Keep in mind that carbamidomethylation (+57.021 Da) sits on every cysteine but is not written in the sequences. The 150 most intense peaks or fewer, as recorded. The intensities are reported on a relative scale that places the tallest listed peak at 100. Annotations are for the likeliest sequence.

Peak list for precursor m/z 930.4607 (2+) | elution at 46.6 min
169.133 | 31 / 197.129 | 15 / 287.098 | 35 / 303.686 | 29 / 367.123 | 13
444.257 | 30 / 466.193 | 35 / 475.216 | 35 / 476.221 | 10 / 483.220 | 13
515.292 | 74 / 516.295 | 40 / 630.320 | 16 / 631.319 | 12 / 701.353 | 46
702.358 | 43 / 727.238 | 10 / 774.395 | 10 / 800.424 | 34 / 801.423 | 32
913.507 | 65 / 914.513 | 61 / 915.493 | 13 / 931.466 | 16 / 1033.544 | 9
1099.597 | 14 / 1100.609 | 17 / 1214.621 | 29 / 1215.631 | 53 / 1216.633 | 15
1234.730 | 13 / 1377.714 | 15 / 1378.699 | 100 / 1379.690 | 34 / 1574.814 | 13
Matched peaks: 444.26 y4, 515.29 y5, 630.32 y6, 701.35 y7, 800.42 y8, 913.51 y9, 1099.60 y11, 1214.62 y12, 1377.71 y13, 287.10 b3, 483.22 b5, 367.12 b4-NH3, 466.19 b5-NH3, 169.13 PV-CO internal, 197.13 PV internal, 475.22 PVYD internal, 476.22 PVYD internal iso1, 516.30 y5 iso1, 631.32 y6 iso1, 801.42 y8 iso1, 914.51 y9 iso1, 1100.61 y11 iso1
Sequences that fit: {"DGNPVYDSVLVADAPTAR": "99%"}
Modified residues: none
Elemental formula: C80H126N22O29
Calculated mass: 1858.9061 Da
Explained intensity: 65%
Backbone bonds with an ion: 10 of 17
Measured neutral mass: 1858.907 Da
Order not fixed by the main ion series: D1-N3, P4-V5, S8-V9, P15-R18

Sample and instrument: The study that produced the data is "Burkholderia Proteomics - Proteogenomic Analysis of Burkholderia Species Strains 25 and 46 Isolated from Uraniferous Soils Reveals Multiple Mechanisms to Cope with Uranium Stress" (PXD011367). Species sampled: Burkholderia sp. H5.7(2011). Sample details: strain: SRS-46; genome: SAMN08567954; material: cells; treatment: uranyl nitrate; dose: 1000 µM uranium; time: 1 day; medium: 4 M medium with 0.04% yeast extract. The peptides result from digestion with trypsin. Spectra were acquired on Q Exactive.